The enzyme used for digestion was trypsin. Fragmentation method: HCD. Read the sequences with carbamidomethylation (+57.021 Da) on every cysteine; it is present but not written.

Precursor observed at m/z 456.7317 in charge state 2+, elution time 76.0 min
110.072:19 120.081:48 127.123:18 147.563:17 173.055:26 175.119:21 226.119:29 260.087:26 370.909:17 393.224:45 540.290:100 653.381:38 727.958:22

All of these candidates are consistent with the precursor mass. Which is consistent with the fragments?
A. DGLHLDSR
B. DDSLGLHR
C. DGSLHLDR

(C)

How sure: 98%
What each peak is: [(175.119, "y1 +R"), (540.290, "y4 +HLD"), (653.381, "y5 +L"), (173.055, "b2 +DG"), (260.087, "b3 +S"), (110.072, "imm. H")]